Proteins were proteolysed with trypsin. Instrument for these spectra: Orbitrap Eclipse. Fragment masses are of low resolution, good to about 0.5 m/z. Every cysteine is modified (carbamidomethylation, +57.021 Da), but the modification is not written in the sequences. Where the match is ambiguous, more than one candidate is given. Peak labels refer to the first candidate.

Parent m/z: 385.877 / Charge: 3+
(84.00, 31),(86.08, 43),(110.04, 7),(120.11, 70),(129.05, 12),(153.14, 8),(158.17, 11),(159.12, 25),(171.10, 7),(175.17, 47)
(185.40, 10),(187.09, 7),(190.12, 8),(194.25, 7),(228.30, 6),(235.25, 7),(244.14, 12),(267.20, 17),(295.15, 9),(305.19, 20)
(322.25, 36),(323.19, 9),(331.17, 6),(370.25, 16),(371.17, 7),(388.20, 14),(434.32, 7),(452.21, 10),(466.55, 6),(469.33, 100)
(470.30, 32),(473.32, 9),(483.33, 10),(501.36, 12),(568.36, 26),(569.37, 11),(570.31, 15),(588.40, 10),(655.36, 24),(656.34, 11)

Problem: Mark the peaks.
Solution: 175.17 y1 +R, 322.25 y2 +F, 469.33 y3 +F, 235.25 y3^2+, 568.36 y4 +V, 655.36 y5 +S, 244.14 b2 +KD, 388.20 b4 +GS, 501.36 b5 +I, 588.40 b6 +S, 295.15 b6^2+, 158.17 y1-NH3, 305.19 y2-NH3, 452.21 y3-NH3, 370.25 b4-H2O, 483.33 b5-H2O, 570.31 b6-H2O, 86.08 immonium L/I, 120.11 immonium F, 470.30 y3 13C, 569.37 y4 13C, 656.34 y5 13C

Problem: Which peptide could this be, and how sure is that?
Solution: KDGSISVFFR, confident

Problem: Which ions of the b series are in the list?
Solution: b2, b4, b5 and b6.

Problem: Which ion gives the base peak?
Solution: The annotation at m/z 469.33 is y3, which stands for the last 3 residues (FFR), charge 1+.

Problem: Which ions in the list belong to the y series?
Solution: y1, y2, y3, y4 and y5.

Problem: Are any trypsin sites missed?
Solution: 1 left uncut: after K1.